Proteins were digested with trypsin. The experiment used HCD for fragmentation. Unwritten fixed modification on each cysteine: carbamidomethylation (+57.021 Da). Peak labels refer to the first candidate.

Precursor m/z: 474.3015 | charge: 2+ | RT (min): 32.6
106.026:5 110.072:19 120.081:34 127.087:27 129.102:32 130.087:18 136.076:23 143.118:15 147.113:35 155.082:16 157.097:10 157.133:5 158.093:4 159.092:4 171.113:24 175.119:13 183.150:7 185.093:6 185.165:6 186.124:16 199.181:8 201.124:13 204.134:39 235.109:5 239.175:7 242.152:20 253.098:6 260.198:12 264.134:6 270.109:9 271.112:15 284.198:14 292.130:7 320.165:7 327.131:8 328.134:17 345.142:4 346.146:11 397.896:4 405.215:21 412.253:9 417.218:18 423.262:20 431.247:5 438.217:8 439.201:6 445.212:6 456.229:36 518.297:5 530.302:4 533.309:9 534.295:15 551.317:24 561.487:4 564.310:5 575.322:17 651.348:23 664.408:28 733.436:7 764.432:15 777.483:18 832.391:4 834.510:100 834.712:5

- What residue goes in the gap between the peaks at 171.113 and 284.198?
  A residue mass of 113.084, that of leucine or isoleucine (L/I), matches the observed gap of 113.085.

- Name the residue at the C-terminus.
  K = lysine.

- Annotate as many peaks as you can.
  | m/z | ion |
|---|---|
| 147.113 | y1 |
| 260.198 | y2 |
| 423.262 | y3 |
| 551.317 | y4 |
| 664.408 | y5 |
| 777.483 | y6 |
| 834.510 | y7 |
| 171.113 | b2 |
| 284.198 | b3 |
| 129.102 | y1-H2O |
| 130.087 | y1-NH3 |
| 533.309 | y4-H2O |
| 534.295 | y4-NH3 |
| 143.118 | a2 |
| 405.215 | internal IQY |
| 518.297 | internal LIQY |
| 136.076 | immonium Y |

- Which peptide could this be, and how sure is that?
  IGLIQYIK
Reliability: 99%

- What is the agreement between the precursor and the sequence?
  theoretical_mz=474.2999; error=+3.5 ppm.

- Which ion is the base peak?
  Peak m/z 834.510 -> y7: the last 7 residues (GLIQYIK), charge 1+.

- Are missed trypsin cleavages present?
  There are none.